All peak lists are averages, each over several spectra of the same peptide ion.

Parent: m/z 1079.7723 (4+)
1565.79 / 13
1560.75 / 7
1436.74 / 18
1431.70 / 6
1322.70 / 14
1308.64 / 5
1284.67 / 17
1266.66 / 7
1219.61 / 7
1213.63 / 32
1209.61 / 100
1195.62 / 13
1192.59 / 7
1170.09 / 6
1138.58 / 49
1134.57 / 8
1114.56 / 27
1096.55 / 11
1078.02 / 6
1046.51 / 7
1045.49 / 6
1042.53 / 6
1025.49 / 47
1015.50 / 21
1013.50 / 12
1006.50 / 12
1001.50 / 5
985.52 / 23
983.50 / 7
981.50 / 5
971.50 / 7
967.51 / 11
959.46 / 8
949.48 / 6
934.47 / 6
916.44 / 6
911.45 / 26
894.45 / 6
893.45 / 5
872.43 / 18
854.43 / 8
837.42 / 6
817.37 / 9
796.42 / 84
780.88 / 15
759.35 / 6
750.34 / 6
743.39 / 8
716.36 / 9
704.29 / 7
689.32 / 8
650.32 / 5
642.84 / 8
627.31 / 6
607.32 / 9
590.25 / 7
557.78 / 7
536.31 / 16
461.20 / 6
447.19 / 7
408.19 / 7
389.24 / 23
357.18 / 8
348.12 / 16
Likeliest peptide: SENGLLTTIAC[+57.0215]GPTGEVNYALEGAVFM[+15.9949]AGASIQWLRDEMK [low, 40%]; alternatively SENGLLTTIAC[+57.0215]GPTGEVNYALEGAVFMAGASIQWLRDEM[+15.9949]K [very low, 20%]
Assigned peaks for the first candidate: 949.48 = y16²⁺; 981.50 = y18-CH4SO²⁺; 983.50 = b10-NH3; 1001.50 = y27³⁺; 1013.50 = y18²⁺; 1078.02 = y19²⁺; 1134.57 = y20²⁺; 1170.09 = y21²⁺; 1308.64 = y23²⁺

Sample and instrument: Species: Escherichia coli. MS2 fragmentation method: HCD.